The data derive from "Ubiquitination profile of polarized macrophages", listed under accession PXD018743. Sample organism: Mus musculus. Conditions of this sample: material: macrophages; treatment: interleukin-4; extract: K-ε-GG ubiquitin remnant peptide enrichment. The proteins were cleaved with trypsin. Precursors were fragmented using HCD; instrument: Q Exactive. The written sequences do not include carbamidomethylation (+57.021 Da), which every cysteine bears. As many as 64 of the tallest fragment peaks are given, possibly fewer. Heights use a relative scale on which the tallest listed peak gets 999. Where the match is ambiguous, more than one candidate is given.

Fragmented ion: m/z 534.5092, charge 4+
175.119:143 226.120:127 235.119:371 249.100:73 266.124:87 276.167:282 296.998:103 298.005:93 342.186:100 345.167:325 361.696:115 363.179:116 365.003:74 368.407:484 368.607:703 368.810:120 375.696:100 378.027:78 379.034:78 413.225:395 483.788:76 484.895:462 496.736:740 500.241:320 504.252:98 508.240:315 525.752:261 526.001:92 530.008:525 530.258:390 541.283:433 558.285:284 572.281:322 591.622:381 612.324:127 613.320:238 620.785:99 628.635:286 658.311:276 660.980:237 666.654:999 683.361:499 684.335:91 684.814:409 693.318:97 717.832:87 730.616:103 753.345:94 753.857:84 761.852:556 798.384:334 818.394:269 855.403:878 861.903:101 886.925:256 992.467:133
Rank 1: HPQHLHQQHHGDAAQHTR
Reliability: 99%
Modified residues: none
Matched intensity: 74%
Cleavages seen: 15 of 17
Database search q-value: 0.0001
Protein match: Dual E2 ubiquitin-conjugating enzyme/E3 ubiquitin-protein ligase BIRC6 (Birc6, O88738)
Protein positions: 1062-1079
Species: Mus musculus
Observed mass: 2134.008 Da
Residues the ladder does not order: Q7-H9
Fragment ions: 175.119 = y1, 226.120 = internal-PQ, 235.119 = b2, 266.124 = internal-QH, 276.167 = y2, 342.186 = y6++, 345.167 = b3-H2O, 363.179 = b3, 375.696 = b6++, 413.225 = y3, 484.895 = b12+++, 496.736 = y9++, 500.241 = b4, 508.240 = y13+++, 530.008 = p-H2O++++, 530.258 = p-NH3++++, 541.283 = y4, 572.281 = b9++, 591.622 = y15+++, 612.324 = y5, 613.320 = b5, 620.785 = y11-NH3++, 666.654 = y17+++, 683.361 = y6, 684.814 = y12-NH3++, 693.318 = y12++, 717.832 = b12-H2O++, 753.345 = b13-H2O++, 761.852 = y13++, 798.384 = y7, 818.394 = y14++, 855.403 = y8, 861.903 = b15++, 886.925 = y15++, 992.467 = y9